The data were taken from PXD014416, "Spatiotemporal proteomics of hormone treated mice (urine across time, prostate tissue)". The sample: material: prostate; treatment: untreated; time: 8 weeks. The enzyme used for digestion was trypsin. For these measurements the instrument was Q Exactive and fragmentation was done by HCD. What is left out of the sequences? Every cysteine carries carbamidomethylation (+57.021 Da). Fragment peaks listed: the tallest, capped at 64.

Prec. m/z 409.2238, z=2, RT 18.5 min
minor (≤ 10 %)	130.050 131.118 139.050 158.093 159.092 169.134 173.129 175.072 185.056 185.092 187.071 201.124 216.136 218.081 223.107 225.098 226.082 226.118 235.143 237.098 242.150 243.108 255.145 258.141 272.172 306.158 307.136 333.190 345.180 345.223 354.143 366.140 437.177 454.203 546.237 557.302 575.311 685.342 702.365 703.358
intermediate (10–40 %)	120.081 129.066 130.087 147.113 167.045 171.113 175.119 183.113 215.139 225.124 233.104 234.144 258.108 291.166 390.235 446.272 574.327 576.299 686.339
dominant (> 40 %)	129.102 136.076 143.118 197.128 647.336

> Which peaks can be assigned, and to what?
{"143.118": "a2", "647.336": "y7", "129.102": "y1-H2O", "291.166": "y3", "171.113": "b2", "147.113": "y1", "390.235": "y4", "576.299": "y6", "130.087": "y1-NH3", "258.108": "internal AGE", "234.144": "y2", "242.150": "b3", "216.136": "y2-H2O"}

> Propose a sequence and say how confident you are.
GLAGEVGSK
Confidence: firm

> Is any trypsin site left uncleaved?
Count: 0.

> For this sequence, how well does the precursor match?
-1.3 ppm, based on a calculated m/z of 409.2243.

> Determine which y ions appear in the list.
y1, y2, y3, y4, y6 and y7.